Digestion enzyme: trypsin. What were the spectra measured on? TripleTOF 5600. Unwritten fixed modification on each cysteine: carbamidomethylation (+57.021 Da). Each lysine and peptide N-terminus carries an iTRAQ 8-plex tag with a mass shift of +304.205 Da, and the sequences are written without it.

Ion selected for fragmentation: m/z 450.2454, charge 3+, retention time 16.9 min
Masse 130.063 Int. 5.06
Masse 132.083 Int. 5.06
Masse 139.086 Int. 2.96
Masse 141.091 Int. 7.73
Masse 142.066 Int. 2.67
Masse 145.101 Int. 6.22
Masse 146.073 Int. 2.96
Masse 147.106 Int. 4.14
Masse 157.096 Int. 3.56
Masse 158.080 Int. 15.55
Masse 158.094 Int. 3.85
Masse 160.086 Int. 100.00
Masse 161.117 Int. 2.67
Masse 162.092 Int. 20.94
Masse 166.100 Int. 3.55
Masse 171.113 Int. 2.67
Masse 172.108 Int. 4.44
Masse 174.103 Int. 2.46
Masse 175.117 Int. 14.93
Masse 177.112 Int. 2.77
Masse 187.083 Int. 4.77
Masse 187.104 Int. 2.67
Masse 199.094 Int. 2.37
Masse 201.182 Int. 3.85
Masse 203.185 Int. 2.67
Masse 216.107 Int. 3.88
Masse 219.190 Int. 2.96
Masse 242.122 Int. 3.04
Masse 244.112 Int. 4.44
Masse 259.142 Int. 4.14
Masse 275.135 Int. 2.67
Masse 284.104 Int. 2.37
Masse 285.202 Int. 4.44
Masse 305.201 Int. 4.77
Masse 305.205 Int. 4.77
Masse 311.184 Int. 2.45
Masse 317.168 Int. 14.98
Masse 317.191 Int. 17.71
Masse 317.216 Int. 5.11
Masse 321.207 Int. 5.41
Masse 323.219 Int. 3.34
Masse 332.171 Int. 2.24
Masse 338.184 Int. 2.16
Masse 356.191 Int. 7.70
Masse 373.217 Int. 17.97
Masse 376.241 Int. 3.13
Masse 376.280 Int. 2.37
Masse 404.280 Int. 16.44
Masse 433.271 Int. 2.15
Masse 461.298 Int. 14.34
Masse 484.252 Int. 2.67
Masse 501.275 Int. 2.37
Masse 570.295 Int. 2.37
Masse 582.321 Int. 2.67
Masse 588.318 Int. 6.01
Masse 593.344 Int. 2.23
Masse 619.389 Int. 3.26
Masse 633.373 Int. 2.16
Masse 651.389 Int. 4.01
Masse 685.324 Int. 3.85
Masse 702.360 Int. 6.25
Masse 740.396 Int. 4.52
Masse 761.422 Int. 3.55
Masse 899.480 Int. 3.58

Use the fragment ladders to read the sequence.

Precursor at m/z 450.2454 and 3+, hence neutral mass 1347.714 Da.

y ladder from the C-terminus, baseline water + proton = 19.018:
y1 175.117: +156.099 = R
y3 373.217: +198.100 = maybe P + T; order not shown
y4 501.275: +128.058 = Q
y5 588.318: +87.043 = S
y6 702.360: +114.042 = N
Last y -> MH+ (whole peptide): 646.36 = a gap, left open

b ladder (N-terminus first), start = proton (1.007):
b1 404.280: +403.273 = V with the terminal +304.21
b2 461.298: +57.018 = G
b4 761.422: +300.124 = maybe H + Y, or N + W; order not shown

b 461.298 plus y 702.360 differs from the neutral mass plus two protons by 186.07 = W

These steps get as far as VGWNSQ[gap 198.100]R, leaving the gaps open.

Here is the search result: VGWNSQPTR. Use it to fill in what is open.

- PT: calculated 198.100, observed 198.100
Peptide mass: 1347.720 Da (calculated).

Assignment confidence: 0.99
Ions assigned:
373.217: y3
404.280: b1
175.117: y1
461.298: b2
356.191: y3-NH3
702.360: y6
588.318: y5
259.142: y2-NH3
685.324: y6-NH3
158.094: y1-NH3
761.422: b4
619.389: a3
484.252: y4-NH3
376.280: a1
501.275: y4
570.295: y5-H2O